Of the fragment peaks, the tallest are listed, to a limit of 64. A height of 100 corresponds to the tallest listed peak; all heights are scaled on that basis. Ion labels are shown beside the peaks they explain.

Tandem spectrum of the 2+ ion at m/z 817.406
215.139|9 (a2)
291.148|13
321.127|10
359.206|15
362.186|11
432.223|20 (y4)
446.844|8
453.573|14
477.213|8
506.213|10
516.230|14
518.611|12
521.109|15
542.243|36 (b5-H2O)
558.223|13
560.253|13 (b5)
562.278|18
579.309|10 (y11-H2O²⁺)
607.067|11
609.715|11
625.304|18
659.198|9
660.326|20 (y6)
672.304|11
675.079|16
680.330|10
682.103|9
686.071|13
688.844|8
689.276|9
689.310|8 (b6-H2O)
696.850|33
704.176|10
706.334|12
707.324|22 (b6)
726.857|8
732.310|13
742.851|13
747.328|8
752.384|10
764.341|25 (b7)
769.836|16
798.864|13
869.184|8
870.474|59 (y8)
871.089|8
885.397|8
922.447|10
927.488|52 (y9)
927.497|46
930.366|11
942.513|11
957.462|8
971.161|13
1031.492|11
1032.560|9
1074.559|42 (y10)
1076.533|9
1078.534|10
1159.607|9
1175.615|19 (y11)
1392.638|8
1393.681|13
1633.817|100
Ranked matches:
1. IETDTFGPIEVAADR - 0.90
Molecular formula: C71H112N18O26
Intensity explained: 32%
Bonds covered: 6 of 14
Protein match: Fumarate hydratase class II (fumC, Q9A6I5)
Observed mass: 1632.797 Da
Order not fixed by the main ion series: I1-D4, P8-I9, E10-V11, A12-R15

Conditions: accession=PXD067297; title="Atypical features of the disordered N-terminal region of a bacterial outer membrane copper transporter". Sample organism: Caulobacter vibrioides NA1000. Recorded for this sample: strain: NA1000; medium: PYE. The protease used was trypsin. The spectra were recorded on timsTOF Pro.